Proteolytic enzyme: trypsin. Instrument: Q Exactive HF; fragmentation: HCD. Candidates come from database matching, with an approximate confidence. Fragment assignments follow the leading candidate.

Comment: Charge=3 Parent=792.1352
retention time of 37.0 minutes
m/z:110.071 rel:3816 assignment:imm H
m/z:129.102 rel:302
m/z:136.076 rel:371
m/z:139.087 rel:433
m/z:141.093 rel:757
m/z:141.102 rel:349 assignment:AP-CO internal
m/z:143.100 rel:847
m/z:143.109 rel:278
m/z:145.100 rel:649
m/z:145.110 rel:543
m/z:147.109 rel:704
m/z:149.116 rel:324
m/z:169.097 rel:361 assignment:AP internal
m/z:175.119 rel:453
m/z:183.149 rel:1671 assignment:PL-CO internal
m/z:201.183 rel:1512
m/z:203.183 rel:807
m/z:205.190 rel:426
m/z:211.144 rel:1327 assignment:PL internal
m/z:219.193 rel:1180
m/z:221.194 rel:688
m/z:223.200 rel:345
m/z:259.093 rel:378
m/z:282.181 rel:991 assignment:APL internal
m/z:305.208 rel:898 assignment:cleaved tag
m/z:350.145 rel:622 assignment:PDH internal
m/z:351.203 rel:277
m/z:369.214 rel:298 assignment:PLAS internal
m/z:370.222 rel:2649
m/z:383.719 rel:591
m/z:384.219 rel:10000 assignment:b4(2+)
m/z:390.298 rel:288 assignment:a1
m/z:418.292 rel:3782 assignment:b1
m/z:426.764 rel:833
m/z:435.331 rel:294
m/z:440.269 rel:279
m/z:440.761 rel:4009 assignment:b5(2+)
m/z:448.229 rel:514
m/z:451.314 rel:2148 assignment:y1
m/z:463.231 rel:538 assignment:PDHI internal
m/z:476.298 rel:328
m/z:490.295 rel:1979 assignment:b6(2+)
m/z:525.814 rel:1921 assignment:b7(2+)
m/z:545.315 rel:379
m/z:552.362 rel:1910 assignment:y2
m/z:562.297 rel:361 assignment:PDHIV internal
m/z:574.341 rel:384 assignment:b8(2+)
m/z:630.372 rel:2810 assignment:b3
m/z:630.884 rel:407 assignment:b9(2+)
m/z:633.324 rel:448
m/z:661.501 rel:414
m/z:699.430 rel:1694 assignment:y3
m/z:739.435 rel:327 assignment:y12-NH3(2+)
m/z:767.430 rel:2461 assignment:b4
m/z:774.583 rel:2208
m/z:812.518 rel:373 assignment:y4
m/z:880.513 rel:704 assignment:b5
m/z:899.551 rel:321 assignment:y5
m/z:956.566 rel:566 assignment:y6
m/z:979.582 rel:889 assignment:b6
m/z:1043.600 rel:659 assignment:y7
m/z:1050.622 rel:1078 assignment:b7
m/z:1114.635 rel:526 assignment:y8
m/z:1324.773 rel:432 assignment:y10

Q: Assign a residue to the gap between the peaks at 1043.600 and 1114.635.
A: The two peaks differ by 71.035; this matches alanine (A), residue mass 71.037.

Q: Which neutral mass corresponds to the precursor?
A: By the relation M = (m/z − 1.00728) × 3, M is 2373.384 Da.

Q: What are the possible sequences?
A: [+304.2054]-LPDHIVAPLASGSLFTK[+304.2054]
Posterior probability: 99%

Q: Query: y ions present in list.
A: y1, y2, y3, y4, y5, y6, y7, y8 and y10.